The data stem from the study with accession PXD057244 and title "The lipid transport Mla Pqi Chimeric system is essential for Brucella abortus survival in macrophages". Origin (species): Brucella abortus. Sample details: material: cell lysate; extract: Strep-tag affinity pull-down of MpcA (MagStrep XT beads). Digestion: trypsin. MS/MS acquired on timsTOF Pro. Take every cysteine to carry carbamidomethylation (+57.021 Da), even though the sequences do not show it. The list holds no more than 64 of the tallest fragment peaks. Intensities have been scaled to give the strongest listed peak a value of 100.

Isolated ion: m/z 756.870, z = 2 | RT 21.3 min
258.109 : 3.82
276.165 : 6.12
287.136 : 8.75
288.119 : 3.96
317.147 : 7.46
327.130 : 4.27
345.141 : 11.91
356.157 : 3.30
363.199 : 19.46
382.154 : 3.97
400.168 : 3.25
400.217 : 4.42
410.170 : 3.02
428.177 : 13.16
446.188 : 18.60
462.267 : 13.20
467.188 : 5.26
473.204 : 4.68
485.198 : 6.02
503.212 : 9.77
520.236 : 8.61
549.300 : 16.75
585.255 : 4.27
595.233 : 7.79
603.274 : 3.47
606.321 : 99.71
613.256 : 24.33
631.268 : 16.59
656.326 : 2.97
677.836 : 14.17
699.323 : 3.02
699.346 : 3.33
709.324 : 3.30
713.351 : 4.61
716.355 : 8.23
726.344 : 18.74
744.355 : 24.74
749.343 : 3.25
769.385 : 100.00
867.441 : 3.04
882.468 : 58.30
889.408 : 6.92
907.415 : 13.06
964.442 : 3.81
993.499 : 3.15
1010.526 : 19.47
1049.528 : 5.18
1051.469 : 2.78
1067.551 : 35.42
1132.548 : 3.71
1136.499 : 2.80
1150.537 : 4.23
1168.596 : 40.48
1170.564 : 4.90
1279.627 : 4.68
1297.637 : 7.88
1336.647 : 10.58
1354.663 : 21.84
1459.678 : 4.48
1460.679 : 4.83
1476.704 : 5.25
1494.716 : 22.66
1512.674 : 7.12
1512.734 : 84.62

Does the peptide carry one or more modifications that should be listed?
Negative.

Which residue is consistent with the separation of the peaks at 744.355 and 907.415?
The spacing comes out at 163.060. That corresponds to tyrosine (Y), residue mass 163.063.

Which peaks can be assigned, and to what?
276.165  y2
363.199  y3
462.267  y4
549.300  y5
606.321  y6
769.385  y7
882.468  y8
1010.526  y9
1067.551  y10
1168.596  y11
1297.637  y12
1354.663  y13
677.836  y13 2+
713.351  y14 2+
345.141  b4
446.188  b5
503.212  b6
631.268  b7
744.355  b8
907.415  b9
964.442  b10
1051.469  b11
1150.537  b12
993.499  y9-NH3
1049.528  y10-H2O
1279.627  y12-H2O
1336.647  y13-H2O
327.130  b4-H2O
428.177  b5-H2O
485.198  b6-H2O
613.256  b7-H2O
726.344  b8-H2O
889.408  b9-H2O
317.147  a4
603.274  a7
716.355  a8
1512.734  parent
258.109  int. AGE
287.136  int. TGQ
288.119  int. GET
400.217  int. TGQL

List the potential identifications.
SAGETGQLYGSVSTR (firm)

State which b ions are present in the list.
b4, b5, b6, b7, b8, b9, b10, b11 and b12.

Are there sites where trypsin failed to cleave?
Missed sites: 0.

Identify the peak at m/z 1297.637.
The peak at m/z 1297.637 is assigned to y12, which represents the last 12 residues (ETGQLYGSVSTR), charge 1+.

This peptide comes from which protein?
Large ribosomal subunit protein bL9 (rplI, Q57ER5), residues 82 to 96.